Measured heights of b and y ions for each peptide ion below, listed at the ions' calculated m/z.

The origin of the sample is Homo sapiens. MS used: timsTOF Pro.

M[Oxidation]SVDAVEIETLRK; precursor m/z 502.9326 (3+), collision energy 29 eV
235.075;393 "b2"
323.698;999 "y5++"
334.143;322 "b3"
380.240;966 "y6++"
416.298;611 "y3"
444.761;437 "y7++"
449.170;486 "b4"
517.346;644 "y4"
520.207;562 "b5"
529.814;109 "y9++"
587.327;519 "y10++"
619.276;562 "b6"
636.862;617 "y11++"
646.388;770 "y5"
748.318;497 "b7"
759.472;491 "y6"
888.515;611 "y7"
987.583;191 "y8"

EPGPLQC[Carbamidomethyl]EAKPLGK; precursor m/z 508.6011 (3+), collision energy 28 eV
317.218;698 "y3"
414.271;993 "y4"
451.742;573 "y8++"
494.261;491 "b5"
515.771;780 "y9++"
542.366;597 "y5"
572.313;757 "y10++"
613.403;603 "y6"
620.840;278 "y11++"
649.350;709 "y12++"
742.446;325 "y7"
902.476;999 "y8"
1030.535;467 "y9"

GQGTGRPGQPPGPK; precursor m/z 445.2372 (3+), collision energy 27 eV
244.166;430 "y2"
301.187;276 "y3"
398.240;515 "y4"
495.293;999 "y5"
495.778;258 "y10++"
546.301;344 "y11++"
574.812;859 "y12++"
654.332;786 "b7"
777.425;357 "y8"